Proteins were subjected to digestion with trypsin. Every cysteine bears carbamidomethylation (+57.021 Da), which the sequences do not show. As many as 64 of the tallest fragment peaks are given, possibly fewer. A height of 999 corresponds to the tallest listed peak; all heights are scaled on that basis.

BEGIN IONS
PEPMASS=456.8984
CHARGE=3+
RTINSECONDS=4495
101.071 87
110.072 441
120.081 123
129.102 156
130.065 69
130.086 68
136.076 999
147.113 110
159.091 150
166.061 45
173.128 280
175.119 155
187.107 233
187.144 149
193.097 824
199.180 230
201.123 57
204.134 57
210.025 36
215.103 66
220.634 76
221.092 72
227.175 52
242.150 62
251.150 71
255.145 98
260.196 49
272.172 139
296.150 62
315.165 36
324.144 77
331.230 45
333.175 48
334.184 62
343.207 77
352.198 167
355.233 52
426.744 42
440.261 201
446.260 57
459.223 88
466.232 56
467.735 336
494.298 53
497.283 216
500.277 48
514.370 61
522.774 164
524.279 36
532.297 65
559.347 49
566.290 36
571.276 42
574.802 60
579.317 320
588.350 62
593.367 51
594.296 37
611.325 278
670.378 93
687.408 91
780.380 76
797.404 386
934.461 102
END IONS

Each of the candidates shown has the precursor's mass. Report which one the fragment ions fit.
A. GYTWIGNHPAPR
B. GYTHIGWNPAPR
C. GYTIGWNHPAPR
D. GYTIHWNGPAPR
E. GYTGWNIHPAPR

The answer is D, GYTIHWNGPAPR. Matched b and y ion counts: 8 for A, 9 for B, 10 for C, 13 for D and 8 for E.

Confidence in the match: high
Fragment assignments: {"110.072": "immonium H", "136.076": "immonium Y", "159.091": "immonium W", "175.119": "y1", "193.097": "a2", "220.634": "y4++", "221.092": "b2", "251.150": "IH internal", "255.145": "y2-NH3", "272.172": "y2", "296.150": "HW-CO internal", "324.144": "HW internal", "334.184": "TIH-H2O internal", "343.207": "y3", "352.198": "TIH internal", "440.261": "y4", "459.223": "y8-NH3++", "467.735": "y8++", "497.283": "y5", "524.279": "y9++", "566.290": "y10-NH3++", "574.802": "y10++", "594.296": "y6-NH3", "611.325": "y6", "780.380": "y7-NH3", "797.404": "y7", "934.461": "y8"}
Further peaks fit a co-eluting peptide: IIQLIEGK, 2+, precursor 457.29. Ions: y1 147.113, y2 204.134, b2 227.175, y3 333.175, b3 355.233, y4 446.260, y5 559.347